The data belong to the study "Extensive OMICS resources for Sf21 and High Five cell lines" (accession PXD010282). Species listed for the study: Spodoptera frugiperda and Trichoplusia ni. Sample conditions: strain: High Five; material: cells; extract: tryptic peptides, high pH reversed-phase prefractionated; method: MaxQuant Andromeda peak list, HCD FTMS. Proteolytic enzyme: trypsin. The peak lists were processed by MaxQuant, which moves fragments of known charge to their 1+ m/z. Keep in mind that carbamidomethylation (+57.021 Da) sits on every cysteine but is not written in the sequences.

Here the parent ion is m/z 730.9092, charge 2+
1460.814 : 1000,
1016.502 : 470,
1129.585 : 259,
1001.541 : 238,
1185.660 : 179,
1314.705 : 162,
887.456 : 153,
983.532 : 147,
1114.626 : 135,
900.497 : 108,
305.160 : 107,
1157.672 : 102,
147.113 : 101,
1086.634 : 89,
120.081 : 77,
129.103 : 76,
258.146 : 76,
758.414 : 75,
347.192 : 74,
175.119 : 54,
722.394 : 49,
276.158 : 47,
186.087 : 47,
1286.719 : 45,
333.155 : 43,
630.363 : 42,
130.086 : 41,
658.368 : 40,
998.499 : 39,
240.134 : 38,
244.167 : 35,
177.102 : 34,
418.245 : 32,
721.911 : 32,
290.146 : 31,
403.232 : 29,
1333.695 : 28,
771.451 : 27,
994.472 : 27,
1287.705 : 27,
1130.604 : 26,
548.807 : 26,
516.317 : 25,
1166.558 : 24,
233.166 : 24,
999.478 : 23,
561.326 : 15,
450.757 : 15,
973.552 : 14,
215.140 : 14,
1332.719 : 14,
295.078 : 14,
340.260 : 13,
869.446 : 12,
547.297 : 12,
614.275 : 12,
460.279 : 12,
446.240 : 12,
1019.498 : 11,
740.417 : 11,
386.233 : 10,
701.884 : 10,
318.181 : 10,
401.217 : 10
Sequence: RPLQYLETLAEK
Estimated probability: 0.99
Chemical formula: C66H109N17O20; Calculated mass: 1459.8035 Da; Matched intensity: 60%; Bond coverage: 7 of 11; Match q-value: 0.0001; Observed mass: 1459.804 Da; Order not fixed by the main ion series: R1-Y5
Peaks accounted for: y1-H2O (129.103) | y1-NH3 (130.086) | y1 (147.113) | y2-H2O (258.146) | y2 (276.158) | y3 (347.192) | b6 2+ (386.233) | b7 2+ (450.757) | y4 (460.279) | b9-H2O 2+ (548.807) | y5 (561.326) | b5 (658.368) | p-H2O 2+ (721.911) | p-NH3 2+ (722.394) | b6 (771.451) | b7 (900.497) | a8 (973.552) | b8-H2O (983.532) | b8 (1001.541) | a9 (1086.634) | b9 (1114.626) | a10 (1157.672) | b10 (1185.660) | y11-H2O (1286.719) | y11-NH3 (1287.705) | b11 (1314.705) | p (1460.814)